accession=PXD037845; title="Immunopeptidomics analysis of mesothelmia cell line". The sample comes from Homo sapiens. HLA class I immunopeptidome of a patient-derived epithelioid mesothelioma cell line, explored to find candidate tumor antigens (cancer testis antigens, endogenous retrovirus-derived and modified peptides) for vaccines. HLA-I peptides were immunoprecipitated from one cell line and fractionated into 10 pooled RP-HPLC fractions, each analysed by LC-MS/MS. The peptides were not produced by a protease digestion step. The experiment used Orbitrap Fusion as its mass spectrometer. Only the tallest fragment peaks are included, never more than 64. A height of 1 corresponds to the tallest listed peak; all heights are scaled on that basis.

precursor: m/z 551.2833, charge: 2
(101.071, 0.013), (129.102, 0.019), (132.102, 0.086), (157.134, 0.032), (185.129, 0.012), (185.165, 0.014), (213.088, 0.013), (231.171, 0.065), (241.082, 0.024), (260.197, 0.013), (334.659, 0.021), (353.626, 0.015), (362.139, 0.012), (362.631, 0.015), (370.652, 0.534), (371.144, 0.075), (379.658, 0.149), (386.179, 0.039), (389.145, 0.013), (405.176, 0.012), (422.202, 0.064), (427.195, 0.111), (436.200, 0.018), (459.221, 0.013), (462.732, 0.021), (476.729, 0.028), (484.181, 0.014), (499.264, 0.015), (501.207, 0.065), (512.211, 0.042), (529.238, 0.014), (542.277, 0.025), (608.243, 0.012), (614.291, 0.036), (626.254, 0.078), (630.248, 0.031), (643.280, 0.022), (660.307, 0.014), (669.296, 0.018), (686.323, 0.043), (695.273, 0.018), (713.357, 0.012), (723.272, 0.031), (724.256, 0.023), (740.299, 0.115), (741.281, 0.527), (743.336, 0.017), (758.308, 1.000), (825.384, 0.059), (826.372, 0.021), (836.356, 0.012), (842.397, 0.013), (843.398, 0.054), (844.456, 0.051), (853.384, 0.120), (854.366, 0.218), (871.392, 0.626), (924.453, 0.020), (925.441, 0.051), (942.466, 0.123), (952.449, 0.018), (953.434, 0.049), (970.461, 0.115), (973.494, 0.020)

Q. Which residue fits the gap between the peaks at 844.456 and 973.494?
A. Delta = 129.038; match: glutamate (E) (residue mass 129.043).

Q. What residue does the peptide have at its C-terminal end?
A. It is leucine or isoleucine (L/I).

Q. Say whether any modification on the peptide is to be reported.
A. No, none to report.

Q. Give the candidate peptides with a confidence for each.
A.
  QEDRNDLVI (0.99)

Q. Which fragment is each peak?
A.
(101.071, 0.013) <a1+>, (129.102, 0.019) <unassigned>, (132.102, 0.086) <y1+>, (157.134, 0.032) <unassigned>, (185.129, 0.012) <unassigned>, (185.165, 0.014) <unassigned>, (213.088, 0.013) <unassigned>, (231.171, 0.065) <y2+>, (241.082, 0.024) <b2-NH3+>, (260.197, 0.013) <unassigned>, (334.659, 0.021) <unassigned>, (353.626, 0.015) <unassigned>, (362.139, 0.012) <unassigned>, (362.631, 0.015) <unassigned>, (370.652, 0.534) <b6-H2O++>, (371.144, 0.075) <b6-NH3++>, (379.658, 0.149) <b6++>, (386.179, 0.039) <int(DRN)>, (389.145, 0.013) <unassigned>, (405.176, 0.012) <unassigned>, (422.202, 0.064) <unassigned>, (427.195, 0.111) <b7-H2O++>, (436.200, 0.018) <b7++>, (459.221, 0.013) <unassigned>, (462.732, 0.021) <unassigned>, (476.729, 0.028) <b8-H2O++>, (484.181, 0.014) <unassigned>, (499.264, 0.015) <int(RNDL)>, (501.207, 0.065) <int(DRND)>, (512.211, 0.042) <b4-NH3+>, (529.238, 0.014) <b4+>, (542.277, 0.025) <p-H2O++>, (608.243, 0.012) <unassigned>, (614.291, 0.036) <unassigned>, (626.254, 0.078) <b5-NH3+>, (630.248, 0.031) <unassigned>, (643.280, 0.022) <b5+>, (660.307, 0.014) <unassigned>, (669.296, 0.018) <unassigned>, (686.323, 0.043) <unassigned>, (695.273, 0.018) <unassigned>, (713.357, 0.012) <unassigned>, (723.272, 0.031) <unassigned>, (724.256, 0.023) <unassigned>, (740.299, 0.115) <b6-H2O+>, (741.281, 0.527) <b6-NH3+>, (743.336, 0.017) <unassigned>, (758.308, 1.000) <b6+>, (825.384, 0.059) <unassigned>, (826.372, 0.021) <unassigned>, (836.356, 0.012) <unassigned>, (842.397, 0.013) <unassigned>, (843.398, 0.054) <a7+>, (844.456, 0.051) <y7+>, (853.384, 0.120) <b7-H2O+>, (854.366, 0.218) <b7-NH3+>, (871.392, 0.626) <b7+>, (924.453, 0.020) <unassigned>, (925.441, 0.051) <unassigned>, (942.466, 0.123) <a8+>, (952.449, 0.018) <b8-H2O+>, (953.434, 0.049) <b8-NH3+>, (970.461, 0.115) <b8+>, (973.494, 0.020) <y8+>

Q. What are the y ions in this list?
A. y1, y2, y7 and y8.